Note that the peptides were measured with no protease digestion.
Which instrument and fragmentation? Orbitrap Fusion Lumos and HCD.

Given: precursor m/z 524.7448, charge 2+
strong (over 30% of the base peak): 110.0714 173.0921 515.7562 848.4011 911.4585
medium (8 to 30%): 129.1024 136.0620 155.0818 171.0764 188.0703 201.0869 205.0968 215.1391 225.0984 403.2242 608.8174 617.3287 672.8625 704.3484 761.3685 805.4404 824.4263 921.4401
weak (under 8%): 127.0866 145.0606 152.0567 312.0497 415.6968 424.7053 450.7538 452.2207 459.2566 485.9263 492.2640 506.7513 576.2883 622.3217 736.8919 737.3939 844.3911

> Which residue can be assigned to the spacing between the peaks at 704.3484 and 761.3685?
The distance between the peaks is 57.0201, which fits the residue mass of glycine (G), 57.0215.

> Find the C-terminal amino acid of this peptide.
Tryptophan, i.e. W.

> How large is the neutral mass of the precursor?
1047.475 Da, i.e. (m/z − 1.00728) × 2.

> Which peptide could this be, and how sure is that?
AESGGARQSW
How sure: very high, 99%
Not ruled out: nothing close

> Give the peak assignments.
848.4011  y8
173.0921  a2
201.0869  b2
761.3685  y7
205.0968  y1
704.3484  y6
844.3911  b9
576.2883  y4
424.7053  y8++
415.6968  y8-H2O++

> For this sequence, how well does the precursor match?
Taking 524.7440 as the calculated m/z, the error equals +1.6 ppm.

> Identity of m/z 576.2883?
Identity of m/z 576.2883: y4 - the last 4 residues (RQSW), charge 1+.